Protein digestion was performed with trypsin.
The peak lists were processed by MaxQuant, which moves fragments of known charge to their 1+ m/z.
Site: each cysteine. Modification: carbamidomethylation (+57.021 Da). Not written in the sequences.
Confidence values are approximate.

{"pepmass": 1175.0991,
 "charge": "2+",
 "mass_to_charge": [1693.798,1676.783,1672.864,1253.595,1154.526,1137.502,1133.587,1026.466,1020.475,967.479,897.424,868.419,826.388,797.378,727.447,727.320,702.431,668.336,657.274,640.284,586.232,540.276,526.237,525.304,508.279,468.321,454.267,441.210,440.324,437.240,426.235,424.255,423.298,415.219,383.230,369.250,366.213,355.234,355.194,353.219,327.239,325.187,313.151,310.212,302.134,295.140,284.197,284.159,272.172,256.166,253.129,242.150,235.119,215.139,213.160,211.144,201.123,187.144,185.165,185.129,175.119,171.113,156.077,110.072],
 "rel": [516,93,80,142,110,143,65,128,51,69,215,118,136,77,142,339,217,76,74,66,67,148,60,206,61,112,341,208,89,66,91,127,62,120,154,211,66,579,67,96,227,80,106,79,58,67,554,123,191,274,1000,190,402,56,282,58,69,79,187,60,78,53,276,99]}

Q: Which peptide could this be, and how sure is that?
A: LVAALSTPSQQVQEAVSNCLPH
Match probability: 99%
Runners-up: n/a

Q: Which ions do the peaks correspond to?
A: y2 (253.129); b4 (355.234); b3 (284.197); y15 (1693.798); y2-H2O (235.119); y6 (727.320); b2 (213.160); y1 (156.077); internal AAL (256.166); a4 (327.239); y8 (897.424); internal PSQQ (441.210); internal VAA (242.150); a2 (185.165); internal PSQQV (540.276); y10-NH3 (1137.502); y11 (1253.595); y7 (826.388); y9 (1026.466); b5 (468.321); y10 (1154.526); internal PSQ (313.151); imm(H) (110.072); y15-NH3 (1676.783); a5 (440.324); internal PSQQVQ (668.336); internal LS (201.123); internal PSQ-H2O (295.140); y5 (640.284); y3 (366.213); internal AL (185.129); internal LP (211.144); internal VA (171.113)

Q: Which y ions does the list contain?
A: y1, y2, y3, y5, y6, y7, y8, y9, y10, y11 and y15.

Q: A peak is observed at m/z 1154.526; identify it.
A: m/z 1154.526, ion y10, the last 10 residues (QEAVSNCLPH), charge 1+.

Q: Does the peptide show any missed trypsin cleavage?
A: Missed cleavages: none.